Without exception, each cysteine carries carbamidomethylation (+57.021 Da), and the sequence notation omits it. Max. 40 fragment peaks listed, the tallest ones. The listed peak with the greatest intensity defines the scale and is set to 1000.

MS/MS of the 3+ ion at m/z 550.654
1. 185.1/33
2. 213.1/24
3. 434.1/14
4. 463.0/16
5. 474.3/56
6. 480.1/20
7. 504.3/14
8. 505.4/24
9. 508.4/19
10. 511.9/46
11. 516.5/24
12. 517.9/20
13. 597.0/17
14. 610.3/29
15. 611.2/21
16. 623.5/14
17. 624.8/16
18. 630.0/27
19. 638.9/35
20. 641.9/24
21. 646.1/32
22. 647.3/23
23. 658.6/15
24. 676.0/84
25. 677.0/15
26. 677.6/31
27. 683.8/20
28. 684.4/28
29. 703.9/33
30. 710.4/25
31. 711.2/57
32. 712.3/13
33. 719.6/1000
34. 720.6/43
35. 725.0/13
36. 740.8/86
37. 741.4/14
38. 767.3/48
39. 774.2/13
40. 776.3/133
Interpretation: VLSGYDIVKKISKAE [high]
Modified residues: none
Molecular formula: C75H128N18O23
Calculated mass: 1648.9400 Da
Share of listed intensity explained: 57%
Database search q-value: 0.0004
Neutral mass: 1648.940 Da
Residues the ladder does not order: G4-E15
Assigned peaks:
- y13++, 719.6
- y14++, 776.3
- y12++, 676.0
- a2+, 185.1
- b2+, 213.1

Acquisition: Material from Schizosaccharomyces pombe OY26 was analysed. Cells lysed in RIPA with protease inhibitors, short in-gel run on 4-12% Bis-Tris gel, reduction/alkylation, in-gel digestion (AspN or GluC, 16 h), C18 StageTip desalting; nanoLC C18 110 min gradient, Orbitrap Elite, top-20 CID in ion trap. Experimental condition: strain: oy26; material: whole cell lysate; extract: in-gel digest with GluC. Digestion enzyme: Glu-C. Instrument used: LTQ Orbitrap Elite. Fragmentation used: CID. Fragment tolerance: 0.5 m/z.